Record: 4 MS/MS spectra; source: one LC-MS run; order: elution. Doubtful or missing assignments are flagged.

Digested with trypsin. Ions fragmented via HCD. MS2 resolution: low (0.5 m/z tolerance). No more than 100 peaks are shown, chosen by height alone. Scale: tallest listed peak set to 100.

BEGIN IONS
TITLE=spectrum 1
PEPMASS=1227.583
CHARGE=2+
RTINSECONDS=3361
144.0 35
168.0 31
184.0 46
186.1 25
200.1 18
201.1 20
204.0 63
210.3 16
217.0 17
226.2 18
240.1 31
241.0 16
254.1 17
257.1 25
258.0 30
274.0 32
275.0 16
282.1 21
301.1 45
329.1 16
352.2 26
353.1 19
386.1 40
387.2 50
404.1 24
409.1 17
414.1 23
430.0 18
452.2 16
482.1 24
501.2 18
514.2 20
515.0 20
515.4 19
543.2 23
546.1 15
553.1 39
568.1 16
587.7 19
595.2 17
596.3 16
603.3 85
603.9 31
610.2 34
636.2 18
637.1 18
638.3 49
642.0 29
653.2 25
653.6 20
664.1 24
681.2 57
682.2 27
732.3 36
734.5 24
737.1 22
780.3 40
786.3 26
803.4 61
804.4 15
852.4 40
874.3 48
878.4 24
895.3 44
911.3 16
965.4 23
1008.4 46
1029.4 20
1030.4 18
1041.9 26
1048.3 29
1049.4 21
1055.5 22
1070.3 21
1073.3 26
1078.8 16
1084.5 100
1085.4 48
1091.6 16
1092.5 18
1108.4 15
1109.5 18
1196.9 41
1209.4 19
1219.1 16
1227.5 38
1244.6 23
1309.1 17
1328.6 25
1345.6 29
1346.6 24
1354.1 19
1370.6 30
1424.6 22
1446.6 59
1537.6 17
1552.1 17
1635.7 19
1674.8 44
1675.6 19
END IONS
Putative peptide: [+43.0058]-SAVAGDHVDLTTC[+57.0215]PLAAEAQQEK
Posterior probability: 80%
Measured neutral mass: 2453.151 Da
Identified fragments: 404.1 y3, 603.3 y5, 732.3 y6, 803.4 y7, 874.3 y8, 1084.5 y10, 1244.6 y11, 1345.6 y12, 1446.6 y13, 1674.8 y15, 301.1 b3, 681.2 b7, 780.3 b8, 895.3 b9, 1008.4 b10, 1109.5 b11, 1370.6 b13, 387.2 y3-NH3, 514.2 y4-H2O, 786.3 y7-NH3, 1328.6 y12-NH3, 184.0 b2-H2O, 653.2 a7, 682.2 b7 isotope, 804.4 y7 isotope, 1085.4 y10 isotope, 1346.6 y12 isotope, 1675.6 y15 isotope

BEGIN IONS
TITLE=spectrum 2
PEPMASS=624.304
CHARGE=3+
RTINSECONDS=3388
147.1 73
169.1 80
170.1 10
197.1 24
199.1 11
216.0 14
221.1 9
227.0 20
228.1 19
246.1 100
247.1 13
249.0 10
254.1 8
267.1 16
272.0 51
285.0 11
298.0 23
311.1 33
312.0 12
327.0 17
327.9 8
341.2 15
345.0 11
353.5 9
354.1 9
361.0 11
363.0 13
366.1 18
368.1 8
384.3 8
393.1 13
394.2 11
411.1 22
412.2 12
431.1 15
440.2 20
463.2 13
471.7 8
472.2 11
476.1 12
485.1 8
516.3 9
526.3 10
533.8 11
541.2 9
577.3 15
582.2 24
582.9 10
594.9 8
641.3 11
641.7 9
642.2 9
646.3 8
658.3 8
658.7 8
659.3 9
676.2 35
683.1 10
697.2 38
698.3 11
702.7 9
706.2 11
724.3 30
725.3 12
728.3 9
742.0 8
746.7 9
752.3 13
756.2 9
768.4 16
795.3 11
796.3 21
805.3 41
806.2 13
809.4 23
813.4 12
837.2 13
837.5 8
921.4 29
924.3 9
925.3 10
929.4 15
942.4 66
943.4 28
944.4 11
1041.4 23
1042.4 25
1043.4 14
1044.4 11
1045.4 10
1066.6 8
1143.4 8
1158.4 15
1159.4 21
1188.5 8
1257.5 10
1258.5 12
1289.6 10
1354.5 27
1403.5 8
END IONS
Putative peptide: C[+39.9949]KPVNTFVHESLDDVK
Posterior probability: 75%
Measured neutral mass: 1869.890 Da
Identified fragments: 147.1 y1, 246.1 y2, 361.0 y3, 476.1 y4, 676.2 y6, 805.3 y7, 942.4 y8, 472.2 y8^2+, 1041.4 y9, 1188.5 y10, 594.9 y10^2+, 1289.6 y11, 1403.5 y12, 702.7 y12^2+, 752.3 y13^2+, 272.0 b2, 582.2 b5, 929.4 b8, 1066.6 b9, 533.8 b9^2+, 641.7 b11^2+, 658.3 y6-H2O, 254.1 b2-H2O, 341.2 a3, 813.4 b14^2+ or b7-NH3, 806.2 y7 isotope, 943.4 y8 isotope

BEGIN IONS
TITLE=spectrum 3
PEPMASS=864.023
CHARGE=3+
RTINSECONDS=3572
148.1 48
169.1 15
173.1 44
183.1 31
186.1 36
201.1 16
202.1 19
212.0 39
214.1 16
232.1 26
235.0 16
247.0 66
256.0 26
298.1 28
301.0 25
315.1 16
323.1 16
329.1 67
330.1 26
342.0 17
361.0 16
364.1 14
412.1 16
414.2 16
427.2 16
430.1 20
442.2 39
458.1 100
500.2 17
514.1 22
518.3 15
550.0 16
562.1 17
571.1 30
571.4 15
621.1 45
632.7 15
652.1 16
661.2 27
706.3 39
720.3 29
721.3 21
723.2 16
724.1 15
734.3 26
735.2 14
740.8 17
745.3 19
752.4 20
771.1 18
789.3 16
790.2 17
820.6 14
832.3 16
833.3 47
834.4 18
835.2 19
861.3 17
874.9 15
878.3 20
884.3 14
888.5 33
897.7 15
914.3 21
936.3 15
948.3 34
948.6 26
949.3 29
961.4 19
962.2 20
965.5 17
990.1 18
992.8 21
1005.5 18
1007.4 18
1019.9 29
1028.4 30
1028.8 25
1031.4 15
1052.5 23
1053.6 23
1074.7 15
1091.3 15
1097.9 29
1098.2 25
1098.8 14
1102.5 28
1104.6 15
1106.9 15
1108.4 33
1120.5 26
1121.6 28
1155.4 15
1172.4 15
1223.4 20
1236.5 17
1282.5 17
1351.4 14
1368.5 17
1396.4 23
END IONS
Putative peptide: [+43.0058]-LPGMEYVDGDFQC[+57.0215]HTFDSSNVE
Posterior probability: 85%
Theoretical neutral mass: 2589.0424 Da
Measured neutral mass: 2589.047 Da
Identified fragments: 148.1 y1, 247.0 y2, 361.0 y3, 442.2 b4, 571.1 b5, 734.3 b6, 833.3 b7, 948.3 b8, 1005.5 b9, 1120.5 b10, 1028.4 b17^2+, 1172.4 b20^2+, 430.1 y4-H2O, 888.5 b15-H2O^2+, 518.3 y9^2+ or y5-NH3, 735.2 b6 isotope, 834.4 b7 isotope

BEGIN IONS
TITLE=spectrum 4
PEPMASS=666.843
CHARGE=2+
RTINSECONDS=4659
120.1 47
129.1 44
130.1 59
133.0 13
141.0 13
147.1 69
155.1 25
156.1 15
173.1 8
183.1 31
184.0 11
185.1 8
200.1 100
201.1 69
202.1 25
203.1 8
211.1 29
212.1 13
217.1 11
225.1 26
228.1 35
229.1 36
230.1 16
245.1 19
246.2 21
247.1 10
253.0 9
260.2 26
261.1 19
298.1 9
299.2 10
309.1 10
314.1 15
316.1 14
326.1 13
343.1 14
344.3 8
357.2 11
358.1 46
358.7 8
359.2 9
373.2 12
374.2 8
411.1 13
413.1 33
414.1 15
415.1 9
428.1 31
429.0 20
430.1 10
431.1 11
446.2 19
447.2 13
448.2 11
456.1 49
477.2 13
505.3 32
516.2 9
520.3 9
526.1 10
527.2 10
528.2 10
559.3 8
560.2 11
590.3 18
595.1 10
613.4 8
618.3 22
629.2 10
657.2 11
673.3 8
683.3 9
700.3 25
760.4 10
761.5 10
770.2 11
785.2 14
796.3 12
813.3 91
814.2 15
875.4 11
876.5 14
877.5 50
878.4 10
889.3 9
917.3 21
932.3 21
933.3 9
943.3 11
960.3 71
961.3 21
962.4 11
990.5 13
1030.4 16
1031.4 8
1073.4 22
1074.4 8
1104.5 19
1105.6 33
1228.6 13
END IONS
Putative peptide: [+43.0058]-C[+57.0215]DHPFLFLIK
Posterior probability: 75%
Measured neutral mass: 1331.671 Da
Identified fragments: 147.1 y1, 260.2 y2, 373.2 y3, 520.3 y4, 877.5 y7, 456.1 b3, 700.3 b5, 813.3 b6, 960.3 b7, 1073.4 b8, 129.1 y1-H2O, 428.1 a3, 120.1 imm(F), 814.2 b6 isotope, 878.4 y7 isotope, 961.3 b7 isotope, 1074.4 b8 isotope